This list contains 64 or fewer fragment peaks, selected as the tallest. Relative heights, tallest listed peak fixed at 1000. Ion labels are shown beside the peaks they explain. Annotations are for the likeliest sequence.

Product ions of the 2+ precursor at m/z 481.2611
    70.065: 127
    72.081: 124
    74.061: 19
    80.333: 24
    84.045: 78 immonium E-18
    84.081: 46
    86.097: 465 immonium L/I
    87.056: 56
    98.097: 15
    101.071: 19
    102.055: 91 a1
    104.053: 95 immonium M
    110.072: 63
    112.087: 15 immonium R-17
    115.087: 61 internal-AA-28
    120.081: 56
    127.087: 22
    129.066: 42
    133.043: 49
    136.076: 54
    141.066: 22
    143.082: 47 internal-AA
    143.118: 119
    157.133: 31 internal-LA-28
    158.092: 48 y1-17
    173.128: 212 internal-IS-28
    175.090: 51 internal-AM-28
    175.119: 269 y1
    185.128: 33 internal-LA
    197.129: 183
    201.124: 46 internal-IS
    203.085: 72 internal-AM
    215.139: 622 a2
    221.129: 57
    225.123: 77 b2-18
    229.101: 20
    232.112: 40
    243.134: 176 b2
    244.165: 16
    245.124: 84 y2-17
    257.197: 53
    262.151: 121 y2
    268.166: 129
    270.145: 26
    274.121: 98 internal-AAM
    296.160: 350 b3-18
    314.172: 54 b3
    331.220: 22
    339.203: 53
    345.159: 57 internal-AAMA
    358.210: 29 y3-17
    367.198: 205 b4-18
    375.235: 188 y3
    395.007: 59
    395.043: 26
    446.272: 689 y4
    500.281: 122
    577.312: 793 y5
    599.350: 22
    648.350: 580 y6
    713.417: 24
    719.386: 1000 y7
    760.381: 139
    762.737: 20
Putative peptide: ELAAMAISR (prob. 99%)
Modifications: none
Molecular formula: C40H72N12O13S
Calculated mass: 960.5063 Da
Mass error: +1.4 ppm
Explained intensity: 78%
Cleavages seen: 7 of 8
Species: Schistosoma mansoni

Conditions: Material from Schistosoma mansoni was analysed. The proteins had been digested by trypsin.